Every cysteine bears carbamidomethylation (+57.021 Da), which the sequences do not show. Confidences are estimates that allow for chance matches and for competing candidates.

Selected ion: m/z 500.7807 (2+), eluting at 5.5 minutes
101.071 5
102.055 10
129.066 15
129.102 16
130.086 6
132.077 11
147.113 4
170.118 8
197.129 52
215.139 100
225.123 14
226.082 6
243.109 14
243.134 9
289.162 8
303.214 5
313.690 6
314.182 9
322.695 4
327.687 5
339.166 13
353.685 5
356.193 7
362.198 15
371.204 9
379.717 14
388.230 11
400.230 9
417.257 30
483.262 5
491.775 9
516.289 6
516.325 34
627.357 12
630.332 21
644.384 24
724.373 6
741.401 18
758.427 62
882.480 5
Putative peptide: EINQVNRK, near certain, 99%
Modified residues: none
Calculated monoisotopic mass: 999.5461 Da
Share of listed intensity explained: 70%
Backbone bonds with an ion: 6 of 7
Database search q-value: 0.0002
Species: Mus musculus
Observed mass: 999.547 Da
Stretches of unproven order: E1-I2
Fragment assignments: 101.071 = immonium Q, 102.055 = a1, 129.102 = y1-H2O, 130.086 = y1-NH3, 147.113 = y1, 215.139 = a2, 225.123 = b2-H2O, 243.109 = int. NQ, 243.134 = b2, 303.214 = y2, 314.182 = y5-NH3++, 322.695 = y5++, 339.166 = b3-H2O, 356.193 = int. INQ, 371.204 = y6-NH3++, 379.717 = y6++, 400.230 = y3-NH3, 417.257 = y3, 491.775 = prec-H2O++, 516.325 = y4, 627.357 = y5-NH3, 644.384 = y5, 741.401 = y6-NH3, 758.427 = y6

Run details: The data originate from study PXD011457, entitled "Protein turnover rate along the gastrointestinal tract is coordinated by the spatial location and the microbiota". The sample material stems from Mus musculus. Experimental condition: fraction: SAX fraction pH 11. Proteins were cut into peptides with trypsin. How were the ions fragmented? By HCD.